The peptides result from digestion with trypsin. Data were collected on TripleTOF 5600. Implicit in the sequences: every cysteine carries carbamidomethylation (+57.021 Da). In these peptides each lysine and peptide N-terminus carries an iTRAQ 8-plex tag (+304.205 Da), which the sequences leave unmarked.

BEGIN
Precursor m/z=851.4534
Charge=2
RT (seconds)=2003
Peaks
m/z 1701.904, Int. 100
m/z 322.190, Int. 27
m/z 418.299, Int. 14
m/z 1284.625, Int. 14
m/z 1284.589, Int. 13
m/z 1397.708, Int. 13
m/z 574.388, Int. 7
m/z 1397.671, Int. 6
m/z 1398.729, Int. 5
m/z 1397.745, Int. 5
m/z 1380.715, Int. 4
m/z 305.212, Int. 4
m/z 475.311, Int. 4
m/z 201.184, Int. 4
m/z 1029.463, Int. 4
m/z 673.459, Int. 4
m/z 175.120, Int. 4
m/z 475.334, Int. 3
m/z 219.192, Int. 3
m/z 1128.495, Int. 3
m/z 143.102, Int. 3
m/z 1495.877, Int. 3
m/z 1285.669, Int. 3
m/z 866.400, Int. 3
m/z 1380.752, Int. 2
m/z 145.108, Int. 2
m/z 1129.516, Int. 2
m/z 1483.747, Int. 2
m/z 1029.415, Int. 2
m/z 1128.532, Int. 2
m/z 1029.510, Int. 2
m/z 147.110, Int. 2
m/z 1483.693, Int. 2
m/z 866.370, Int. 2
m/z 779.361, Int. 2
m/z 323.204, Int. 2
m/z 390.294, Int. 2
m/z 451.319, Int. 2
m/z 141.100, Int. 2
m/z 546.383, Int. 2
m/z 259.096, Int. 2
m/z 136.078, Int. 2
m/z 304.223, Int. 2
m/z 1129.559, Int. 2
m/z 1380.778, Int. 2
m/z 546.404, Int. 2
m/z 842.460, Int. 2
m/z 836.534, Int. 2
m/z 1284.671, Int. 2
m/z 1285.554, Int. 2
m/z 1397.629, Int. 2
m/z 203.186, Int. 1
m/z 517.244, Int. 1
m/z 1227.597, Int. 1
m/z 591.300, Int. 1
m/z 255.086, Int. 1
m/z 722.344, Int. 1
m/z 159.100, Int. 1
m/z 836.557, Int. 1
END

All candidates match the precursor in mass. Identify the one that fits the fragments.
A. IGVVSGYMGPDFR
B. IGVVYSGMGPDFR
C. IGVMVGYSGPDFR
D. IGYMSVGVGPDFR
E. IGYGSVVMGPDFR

(B)
Matching the b and y ions to the spectrum gives 12 for A, 15 for B, 10 for C, 8 for D and 8 for E.

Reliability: very high
Fragment ions:
175.120  y1 +R
322.190  y2 +F
591.300  y5 +GPD
722.344  y6 +M
779.361  y7 +G
866.370  y8 +S
1029.463  y9 +Y
1128.532  y10 +V
1227.597  y11 +V
1284.589  y12 +G
418.299  b1 +I
475.311  b2 +G
574.388  b3 +V
673.459  b4 +V
836.534  b5 +Y
1380.715  b11
517.244  y4-NH3
546.383  a3
842.460  parent-H2O++
1701.904  parent
136.078  Y immonium
305.212  whole tag